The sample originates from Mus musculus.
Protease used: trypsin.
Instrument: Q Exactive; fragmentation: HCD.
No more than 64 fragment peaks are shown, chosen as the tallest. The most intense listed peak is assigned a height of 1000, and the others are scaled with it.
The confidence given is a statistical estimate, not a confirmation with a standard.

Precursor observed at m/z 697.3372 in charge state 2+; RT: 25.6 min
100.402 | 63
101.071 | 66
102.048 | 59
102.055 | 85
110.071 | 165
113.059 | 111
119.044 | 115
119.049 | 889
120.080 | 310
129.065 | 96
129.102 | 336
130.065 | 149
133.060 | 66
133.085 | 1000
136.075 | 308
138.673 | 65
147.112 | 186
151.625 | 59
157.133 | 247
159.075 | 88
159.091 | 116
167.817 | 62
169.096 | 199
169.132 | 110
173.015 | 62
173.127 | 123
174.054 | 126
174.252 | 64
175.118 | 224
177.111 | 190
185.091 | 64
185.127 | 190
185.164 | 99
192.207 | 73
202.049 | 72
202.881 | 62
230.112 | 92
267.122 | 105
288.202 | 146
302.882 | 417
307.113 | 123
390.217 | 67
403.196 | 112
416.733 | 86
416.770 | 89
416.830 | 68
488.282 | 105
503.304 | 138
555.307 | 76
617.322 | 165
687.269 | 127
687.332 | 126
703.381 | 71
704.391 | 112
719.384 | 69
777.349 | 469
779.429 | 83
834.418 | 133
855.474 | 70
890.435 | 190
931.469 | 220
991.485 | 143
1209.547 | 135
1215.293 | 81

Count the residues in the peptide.
The peptide has 11 residues.

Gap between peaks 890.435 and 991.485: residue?
With a residue mass of 101.048, threonine (T) matches the gap of 101.050.

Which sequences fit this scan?
LAW[Dioxidation]TIC[Carbamidomethyl]EAELR (high, 90%)

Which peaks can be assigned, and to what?
Imm-E = 102.055, a2 = 157.133, Imm-W = 159.091, y1 = 175.118, b2 = 185.127, y2 = 288.202, b3 = 403.196, y4 = 488.282, b5 = 617.322, b6 = 777.349, y7 = 890.435, y8 = 991.485, y9 = 1209.547

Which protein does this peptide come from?
Titin (Ttn, A2ASS6), residues 27717 to 27727.

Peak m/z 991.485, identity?
m/z: 991.485 | Ion: y8 | Description: the last 8 residues (TICEAELR), charge 1+

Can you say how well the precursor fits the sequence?
With a calculated m/z of 697.3427, the error comes to -7.8 ppm.

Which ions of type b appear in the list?
b2, b3, b5 and b6.